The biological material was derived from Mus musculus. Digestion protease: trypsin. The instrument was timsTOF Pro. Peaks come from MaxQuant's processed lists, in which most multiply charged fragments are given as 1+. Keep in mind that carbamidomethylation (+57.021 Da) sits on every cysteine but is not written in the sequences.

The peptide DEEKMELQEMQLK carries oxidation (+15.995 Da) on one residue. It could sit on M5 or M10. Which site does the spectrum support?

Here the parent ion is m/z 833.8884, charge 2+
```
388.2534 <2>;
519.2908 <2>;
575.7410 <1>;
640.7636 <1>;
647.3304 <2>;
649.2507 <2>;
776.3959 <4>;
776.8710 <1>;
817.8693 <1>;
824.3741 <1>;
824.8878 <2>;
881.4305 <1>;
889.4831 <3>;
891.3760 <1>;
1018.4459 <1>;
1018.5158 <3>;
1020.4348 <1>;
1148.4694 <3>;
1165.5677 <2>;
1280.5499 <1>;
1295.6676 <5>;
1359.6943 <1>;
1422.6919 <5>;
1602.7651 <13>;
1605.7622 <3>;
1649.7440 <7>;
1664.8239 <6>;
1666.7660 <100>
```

When tested against y6 at 776.3959, y7 at 889.4831 and y8 at 1018.5158, the placement at M5 holds and the placement at M10 does not. The peptide is DEEKM(ox)ELQEMQLK; the site is M5.

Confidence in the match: 99%
Fragment matches:
388.2534  y3
519.2908  y4
776.3959  y6
889.4831  y7
1018.5158  y8
1165.5677  y9
647.3304  y10^2
1422.6919  y11
649.2507  b5
891.3760  b7
1148.4694  b9
824.8878  precursor-18^2
1666.7660  precursor